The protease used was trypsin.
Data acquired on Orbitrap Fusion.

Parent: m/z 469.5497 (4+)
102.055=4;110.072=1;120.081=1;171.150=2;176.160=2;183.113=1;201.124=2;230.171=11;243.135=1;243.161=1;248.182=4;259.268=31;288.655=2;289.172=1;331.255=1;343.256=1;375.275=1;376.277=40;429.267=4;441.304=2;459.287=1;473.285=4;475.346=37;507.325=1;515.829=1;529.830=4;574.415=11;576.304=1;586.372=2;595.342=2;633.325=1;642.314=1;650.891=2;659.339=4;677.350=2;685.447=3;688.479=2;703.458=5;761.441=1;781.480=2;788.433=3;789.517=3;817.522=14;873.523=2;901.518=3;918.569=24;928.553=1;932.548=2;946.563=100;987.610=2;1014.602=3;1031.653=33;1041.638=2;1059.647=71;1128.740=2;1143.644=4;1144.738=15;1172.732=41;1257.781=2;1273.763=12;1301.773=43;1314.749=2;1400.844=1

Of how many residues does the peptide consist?
It contains 10 residues.

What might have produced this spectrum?
  (tmt)-TK(tmt)EELLEVVK(tmt), probability 0.99

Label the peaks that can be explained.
{"376.277": "y1", "475.346": "y2", "574.415": "y3", "703.458": "y4", "688.479": "b2", "817.522": "b3", "946.563": "b4", "1059.647": "b5", "1172.732": "b6", "1301.773": "b7", "1400.844": "b8", "685.447": "y4-18", "928.553": "b4-18", "1041.638": "b5-18", "918.569": "a4", "1031.653": "a5", "1144.738": "a6", "243.135": "internal EL", "102.055": "E immonium", "230.171": "tag ion"}

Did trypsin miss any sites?
Count: 1. Location: after K2.

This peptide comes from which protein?
Alanine racemase 2 (alr2, P94494), residues 144 to 153.

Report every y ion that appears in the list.
y1, y2, y3 and y4.